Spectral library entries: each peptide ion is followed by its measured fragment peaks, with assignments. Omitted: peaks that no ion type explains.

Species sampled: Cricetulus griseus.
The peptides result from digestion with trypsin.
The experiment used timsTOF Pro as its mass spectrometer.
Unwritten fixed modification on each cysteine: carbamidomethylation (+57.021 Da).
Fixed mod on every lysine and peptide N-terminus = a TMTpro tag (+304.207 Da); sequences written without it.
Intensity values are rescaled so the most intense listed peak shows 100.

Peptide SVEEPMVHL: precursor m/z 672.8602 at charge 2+
110.0720 100 imm(H)
269.1610 6 y2
491.3160 9 b2
602.3470 27 b3-18
749.3940 39 b4
977.4900 21 b6
1076.5649 6 b7
Conf.: 0.95

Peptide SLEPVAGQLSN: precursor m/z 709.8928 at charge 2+
392.2480 5 b1
505.3310 14 b2
606.3780 8 a3
634.3740 100 b3
731.4290 15 b4
802.5010 11 a5
812.4800 4 b5-18
830.4940 46 b5
901.5320 17 b6
958.5540 6 b7
1086.6121 8 b8
Conf.: 0.99

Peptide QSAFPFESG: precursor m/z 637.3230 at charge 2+
120.0820 100 imm(F)
163.0740 8 y2
433.2710 8 b1
502.2950 4 b2-18
520.3040 16 b2
536.2330 3 y5
563.3490 7 a3
591.3390 66 b3
710.4140 22 a4
738.4120 74 b4
982.5350 4 b6
Conf.: 0.99